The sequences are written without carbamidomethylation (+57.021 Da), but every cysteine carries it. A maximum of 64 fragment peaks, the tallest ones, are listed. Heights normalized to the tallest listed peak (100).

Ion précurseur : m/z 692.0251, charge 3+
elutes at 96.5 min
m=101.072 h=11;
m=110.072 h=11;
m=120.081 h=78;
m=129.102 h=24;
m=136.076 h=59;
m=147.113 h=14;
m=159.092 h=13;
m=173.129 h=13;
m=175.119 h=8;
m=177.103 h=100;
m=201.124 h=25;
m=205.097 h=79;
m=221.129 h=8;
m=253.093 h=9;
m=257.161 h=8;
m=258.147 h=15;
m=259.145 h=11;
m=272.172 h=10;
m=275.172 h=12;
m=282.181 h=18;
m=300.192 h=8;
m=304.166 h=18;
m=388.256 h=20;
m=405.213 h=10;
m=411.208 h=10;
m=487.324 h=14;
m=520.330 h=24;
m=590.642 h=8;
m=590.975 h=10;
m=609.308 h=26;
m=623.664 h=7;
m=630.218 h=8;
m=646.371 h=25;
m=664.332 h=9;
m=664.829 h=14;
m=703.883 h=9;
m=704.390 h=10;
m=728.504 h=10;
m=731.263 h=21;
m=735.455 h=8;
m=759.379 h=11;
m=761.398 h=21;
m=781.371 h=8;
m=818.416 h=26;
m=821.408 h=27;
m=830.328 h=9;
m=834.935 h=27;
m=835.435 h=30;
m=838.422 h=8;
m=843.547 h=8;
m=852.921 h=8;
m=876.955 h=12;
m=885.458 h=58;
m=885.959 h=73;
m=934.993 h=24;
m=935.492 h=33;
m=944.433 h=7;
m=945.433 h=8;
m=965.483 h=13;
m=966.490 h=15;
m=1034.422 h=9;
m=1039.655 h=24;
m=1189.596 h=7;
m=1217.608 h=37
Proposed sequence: LSVAWTAQPDSFAHFQLR, probability 90%
Modifications: none; Monoisotopic mass: 2073.0432 Da; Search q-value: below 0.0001; From protein: Tenascin XB (Tnxb, A0A5F8MPH8); Organism: Mus musculus; Order not fixed by the main ion series: L1-S2, A4-W5, T6-Q8, P9-L17
Peaks accounted for:
- 101.072: Q immonium
- 110.072: H immonium
- 120.081: F immonium
- 159.092: W immonium
- 173.129: a2
- 175.119: y1
- 201.124: b2
- 258.147: int(SVA)
- 282.181: b3-18
- 300.192: b3
- 609.308: y10^2
- 664.332: y11-18^2
- 664.829: y11-17^2
- 759.379: y13^2
- 1217.608: y10

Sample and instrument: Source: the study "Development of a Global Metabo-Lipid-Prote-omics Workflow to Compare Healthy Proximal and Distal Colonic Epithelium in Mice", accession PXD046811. Species: Mus musculus. Sample conditions: genotype: wild type; health: healthy. Protein digestion was performed with trypsin. Mass spectrometer: Q Exactive HF-X. Fragmentation method: HCD.